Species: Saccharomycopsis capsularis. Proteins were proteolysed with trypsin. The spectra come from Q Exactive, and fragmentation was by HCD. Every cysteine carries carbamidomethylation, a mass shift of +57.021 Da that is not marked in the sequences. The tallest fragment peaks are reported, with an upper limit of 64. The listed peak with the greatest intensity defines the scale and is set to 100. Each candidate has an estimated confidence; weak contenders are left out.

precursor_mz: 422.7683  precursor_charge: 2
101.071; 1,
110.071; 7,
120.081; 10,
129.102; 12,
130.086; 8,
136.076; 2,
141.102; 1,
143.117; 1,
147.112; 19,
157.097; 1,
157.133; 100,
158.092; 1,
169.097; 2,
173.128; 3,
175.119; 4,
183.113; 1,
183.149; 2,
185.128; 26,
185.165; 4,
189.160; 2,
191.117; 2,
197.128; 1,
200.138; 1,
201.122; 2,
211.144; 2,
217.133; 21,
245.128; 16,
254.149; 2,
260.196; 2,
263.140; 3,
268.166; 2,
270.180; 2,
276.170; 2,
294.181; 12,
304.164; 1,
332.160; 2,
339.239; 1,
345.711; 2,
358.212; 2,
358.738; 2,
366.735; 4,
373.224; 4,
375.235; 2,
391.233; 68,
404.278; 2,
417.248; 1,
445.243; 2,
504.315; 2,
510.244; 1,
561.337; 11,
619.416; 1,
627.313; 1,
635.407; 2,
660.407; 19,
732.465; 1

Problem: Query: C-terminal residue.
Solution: It is lysine (K).

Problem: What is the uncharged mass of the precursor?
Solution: In daltons, 843.522, from (m/z − 1.00728) × 2.

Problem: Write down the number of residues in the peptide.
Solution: 8 residues long.

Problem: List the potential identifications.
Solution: AIVGIPFK
Estimated confidence: 0.99

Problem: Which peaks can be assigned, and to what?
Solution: [(120.081, "immonium F"), (129.102, "y(1)-H2O"), (130.086, "y(1)-NH3"), (147.112, "y(1)"), (157.097, "int VG"), (157.133, "a(2)"), (183.149, "int IP-CO"), (185.128, "b(2)"), (211.144, "int IP"), (217.133, "int PF-CO"), (245.128, "int PF"), (268.166, "int GIP"), (270.180, "int IVG"), (276.170, "y(2)-H2O"), (294.181, "y(2)"), (358.212, "int IPF"), (373.224, "y(3)-H2O"), (391.233, "y(3)"), (504.315, "y(4)"), (561.337, "y(5)"), (660.407, "y(6)")]

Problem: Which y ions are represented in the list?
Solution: y1, y2, y3, y4, y5 and y6.

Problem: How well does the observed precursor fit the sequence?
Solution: The computed m/z is 422.7682; the error is therefore +0.3 ppm.

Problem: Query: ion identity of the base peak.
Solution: m/z 157.133 = a(2); the first 2 residues (AI), charge 1+, minus CO.